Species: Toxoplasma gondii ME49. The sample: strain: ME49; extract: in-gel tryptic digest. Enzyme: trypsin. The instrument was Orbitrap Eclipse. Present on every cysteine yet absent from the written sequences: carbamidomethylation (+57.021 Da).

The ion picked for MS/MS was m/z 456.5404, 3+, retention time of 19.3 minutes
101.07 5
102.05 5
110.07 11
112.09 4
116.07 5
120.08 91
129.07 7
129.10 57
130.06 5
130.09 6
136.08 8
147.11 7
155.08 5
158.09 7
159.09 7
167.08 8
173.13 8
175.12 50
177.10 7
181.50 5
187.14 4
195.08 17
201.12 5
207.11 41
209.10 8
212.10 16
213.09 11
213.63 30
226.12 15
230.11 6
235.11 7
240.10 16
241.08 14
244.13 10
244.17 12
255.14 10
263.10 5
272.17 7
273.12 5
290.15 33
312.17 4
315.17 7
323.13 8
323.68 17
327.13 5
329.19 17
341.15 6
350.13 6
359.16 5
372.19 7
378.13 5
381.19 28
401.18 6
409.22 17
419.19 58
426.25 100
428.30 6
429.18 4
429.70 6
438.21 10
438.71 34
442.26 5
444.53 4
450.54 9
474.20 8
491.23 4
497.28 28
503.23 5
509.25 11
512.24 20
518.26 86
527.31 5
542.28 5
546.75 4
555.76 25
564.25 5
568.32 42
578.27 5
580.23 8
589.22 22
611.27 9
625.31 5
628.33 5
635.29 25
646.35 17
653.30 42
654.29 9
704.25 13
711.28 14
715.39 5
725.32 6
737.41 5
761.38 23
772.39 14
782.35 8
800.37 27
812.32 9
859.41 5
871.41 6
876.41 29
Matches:
1. QESFDDKVEDR 99%
Modifications: none
Formula: C56H86N16O24
Precursor mass error: -0.5 ppm
Bonds covered: 9 of 10
Taxon: Toxoplasma gondii
Residues whose order the peaks leave open: Q1-E2
Ions assigned: a1 at 101.07, immonium E at 102.05, immonium R-NH3 at 112.09, immonium F at 120.08, y1-NH3 at 158.09, y1 at 175.12, int SF-CO at 207.11, a2 at 230.11, int SF at 235.11, b2-H2O at 240.10, b2-NH3 at 241.08, int DK at 244.13, int FD at 263.10, y2-NH3 at 273.12, y2 at 290.15, y5-NH3 2+ at 315.17, y5 2+ at 323.68, b3-H2O at 327.13, int SFD at 350.13, int DDK at 359.16, y6-H2O 2+ at 372.19, int FDD at 378.13, y6 2+ at 381.19, y3-H2O at 401.18, y3 at 419.19, y7-H2O 2+ at 429.70, y7 2+ at 438.71, p-H2O 3+ at 450.54, b4-H2O at 474.20, y8-H2O 2+ at 503.23, y8 2+ at 512.24, y4 at 518.26, y9-H2O 2+ at 546.75, y9 2+ at 555.76, b5-H2O at 589.22, y10-H2O 2+ at 611.27, y5 at 646.35, b6-H2O at 704.25, y6 at 761.38, y7 at 876.41